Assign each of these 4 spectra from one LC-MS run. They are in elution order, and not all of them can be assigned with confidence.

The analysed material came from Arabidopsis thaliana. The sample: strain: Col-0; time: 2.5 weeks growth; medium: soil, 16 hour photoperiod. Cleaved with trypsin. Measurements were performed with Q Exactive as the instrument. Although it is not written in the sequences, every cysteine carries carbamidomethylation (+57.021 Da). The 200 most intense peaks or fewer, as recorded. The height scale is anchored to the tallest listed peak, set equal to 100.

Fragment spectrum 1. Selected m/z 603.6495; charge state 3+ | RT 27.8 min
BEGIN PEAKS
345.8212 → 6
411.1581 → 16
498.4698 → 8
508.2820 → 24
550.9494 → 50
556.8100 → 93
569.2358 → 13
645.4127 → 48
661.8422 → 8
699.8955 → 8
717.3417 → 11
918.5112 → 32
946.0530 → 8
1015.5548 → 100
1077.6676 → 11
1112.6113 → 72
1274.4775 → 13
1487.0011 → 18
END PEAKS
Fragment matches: 411.1581 -> b4, 508.2820 -> y9++, 556.8100 -> y10++, 569.2358 -> b6, 645.4127 -> y5, 699.8955 -> y13++, 918.5112 -> y8, 1015.5548 -> y9, 1112.6113 -> y10
ID: ASHDSAKPPGSEPILFR (very likely)

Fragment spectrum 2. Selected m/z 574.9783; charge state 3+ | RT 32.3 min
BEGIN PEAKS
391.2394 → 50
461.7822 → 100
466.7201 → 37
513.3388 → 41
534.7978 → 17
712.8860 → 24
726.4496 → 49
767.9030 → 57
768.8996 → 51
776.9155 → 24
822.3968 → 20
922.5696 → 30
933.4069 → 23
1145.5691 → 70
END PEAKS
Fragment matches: 391.2394 -> y3, 534.7978 -> y9++, 712.8860 -> y12++, 767.9030 -> y13-H2O++, 776.9155 -> y13++
ID: AVQELNHNVDIVFPK (very likely)

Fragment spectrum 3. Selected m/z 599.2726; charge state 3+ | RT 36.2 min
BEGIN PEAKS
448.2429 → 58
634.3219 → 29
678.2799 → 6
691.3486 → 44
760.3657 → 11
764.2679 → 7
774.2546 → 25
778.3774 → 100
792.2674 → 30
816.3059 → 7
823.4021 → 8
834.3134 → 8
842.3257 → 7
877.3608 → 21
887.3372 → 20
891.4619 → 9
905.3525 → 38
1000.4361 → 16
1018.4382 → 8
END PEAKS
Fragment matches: 760.3657 -> y6-H2O, 778.3774 -> y6, 887.3372 -> b8-H2O, 891.4619 -> y7, 905.3525 -> b8, 1000.4361 -> b9-H2O, 1018.4382 -> b9
ID: DATGWDQMLDM(ox)VELR (toss-up)

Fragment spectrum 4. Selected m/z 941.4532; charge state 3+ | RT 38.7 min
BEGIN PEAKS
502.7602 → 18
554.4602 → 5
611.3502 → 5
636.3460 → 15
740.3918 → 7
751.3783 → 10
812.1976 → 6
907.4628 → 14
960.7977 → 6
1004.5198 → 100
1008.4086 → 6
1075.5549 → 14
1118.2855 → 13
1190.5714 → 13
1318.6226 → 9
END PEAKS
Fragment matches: 502.7602 -> y9++, 611.3502 -> b6, 636.3460 -> y5, 740.3918 -> b7, 751.3783 -> y6, 907.4628 -> y8, 1004.5198 -> y9, 1075.5549 -> y10, 1190.5714 -> y11, 1318.6226 -> y13
ID: AQAQVLEPNGFSFDGADAPGVDYALNR (very likely)